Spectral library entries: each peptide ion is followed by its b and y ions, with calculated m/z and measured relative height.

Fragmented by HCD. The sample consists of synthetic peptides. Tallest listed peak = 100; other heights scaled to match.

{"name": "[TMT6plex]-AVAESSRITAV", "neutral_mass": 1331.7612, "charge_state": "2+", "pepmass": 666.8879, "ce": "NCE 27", "peakList": [[189.1234, 13, "y2"], [290.1711, 10, "y3"], [301.2073, 89, "b1"], [400.2757, 71, "b2"], [465.7639, 72, "b7++"], [471.3128, 29, "b3"], [522.3060, 22, "b8++"], [572.8298, 55, "b9++"], [600.3555, 68, "b4"], [608.3484, 100, "b10++"], [687.3875, 15, "b5"], [733.4203, 48, "y7"], [774.4195, 7, "b6"], [862.4629, 18, "y8"], [933.5000, 39, "y9"], [1032.5684, 38, "y10"]]}

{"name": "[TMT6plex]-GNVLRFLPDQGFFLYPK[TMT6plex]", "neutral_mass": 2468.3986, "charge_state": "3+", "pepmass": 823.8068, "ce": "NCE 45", "peakList": [[237.1679, 5, "y2++"], [287.1917, 6, "b1"], [376.2757, 44, "y1"], [385.2477, 15, "b5++"], [401.2346, 19, "b2"], [458.7820, 4, "b6++"], [473.3285, 100, "y2"], [500.3030, 37, "b3"], [515.3240, 4, "b7++"], [563.8503, 2, "b8++"], [613.3871, 19, "b4"], [621.3638, 41, "b9++"], [636.3918, 14, "y3"], [685.3931, 10, "b10++"], [713.9039, 26, "b11++"], [749.4759, 4, "y4"], [769.4882, 5, "b5"], [787.4380, 10, "b12++"], [860.9722, 4, "b13++"], [896.5443, 2, "y5"], [916.5566, 3, "b6"], [1029.6406, 4, "b7"], [1241.7203, 19, "b9"], [1369.7789, 1, "b10"], [1426.8004, 3, "b11"]]}

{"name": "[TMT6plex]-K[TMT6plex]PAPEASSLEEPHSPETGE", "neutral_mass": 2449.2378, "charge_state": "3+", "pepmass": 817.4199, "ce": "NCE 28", "peakList": [[148.0604, 3, "y1"], [205.0819, 3, "y2"], [294.2177, 10, "b1++"], [306.1296, 7, "y3"], [378.2626, 14, "b3++"], [435.1722, 1, "y4"], [491.3103, 17, "b5++"], [526.8289, 10, "b6++"], [532.2249, 58, "y5"], [570.3448, 9, "b7++"], [587.4281, 15, "b1"], [613.8609, 16, "b8++"], [619.2570, 22, "y6"], [670.4030, 16, "b9++"], [734.9242, 36, "b10++"], [755.5180, 5, "b3"], [756.3159, 3, "y7"], [799.4455, 100, "b11++"], [847.9719, 10, "b12++"], [853.3687, 31, "y8"], [916.5013, 32, "b13++"], [960.0174, 42, "b14++"], [982.4113, 2, "y9"], [1111.4539, 4, "y10"], [1224.5378, 3, "y11"], [1311.5699, 2, "y12"], [1398.6019, 1, "y13"], [1468.8412, 1, "b10"], [1469.6390, 1, "y14"], [1597.8838, 4, "b11"]]}

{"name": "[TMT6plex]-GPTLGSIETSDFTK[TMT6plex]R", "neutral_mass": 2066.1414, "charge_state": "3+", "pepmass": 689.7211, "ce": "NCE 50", "peakList": [[175.1190, 100, "y1"], [266.6920, 3, "y2++"], [287.1917, 86, "b1"], [317.2159, 3, "y3++"], [384.2444, 10, "b2"], [390.7501, 12, "y4++"], [485.2921, 99, "b3"], [532.3768, 8, "y2"], [598.3762, 41, "b4"], [633.4245, 3, "y3"], [655.3976, 64, "b5"], [742.4297, 42, "b6"], [780.4929, 18, "y4"], [855.5137, 5, "b7"], [895.5199, 3, "y5"], [984.5563, 4, "b8"], [1083.5996, 3, "y7"]]}

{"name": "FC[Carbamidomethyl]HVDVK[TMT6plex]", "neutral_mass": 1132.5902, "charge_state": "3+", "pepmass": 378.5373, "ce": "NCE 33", "peakList": [[223.0863, 2, "b3++"], [308.1064, 2, "b2"], [330.1339, 12, "b5++"], [376.2757, 100, "y1"], [413.7528, 11, "y5++"], [445.1653, 23, "b3"], [475.3441, 38, "y2"], [493.7682, 11, "y6++"], [544.2336, 2, "b4"], [590.3711, 40, "y3"], [659.2606, 10, "b5"], [689.4395, 25, "y4"]]}

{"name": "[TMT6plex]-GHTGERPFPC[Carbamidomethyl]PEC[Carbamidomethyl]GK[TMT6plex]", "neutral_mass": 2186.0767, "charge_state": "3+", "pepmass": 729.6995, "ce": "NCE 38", "peakList": [[287.1917, 32, "b1"], [356.1848, 5, "b5++"], [376.2757, 16, "y1"], [410.2152, 21, "y5++"], [424.2506, 32, "b2"], [433.2972, 37, "y2"], [434.2354, 26, "b6++"], [538.7570, 21, "y7++"], [556.2960, 11, "b8++"], [582.3197, 11, "b4"], [593.3278, 47, "y3"], [684.8376, 11, "b10++"], [711.3623, 26, "b5"], [722.3704, 11, "y4"], [738.8681, 16, "y10++"], [797.8853, 11, "b12++"], [819.4232, 100, "y5"], [831.9001, 16, "y12++"], [882.4240, 21, "y13++"], [950.9534, 11, "y14++"], [979.4539, 37, "y6"], [1076.5066, 37, "y7"], [1320.6278, 16, "y9"]]}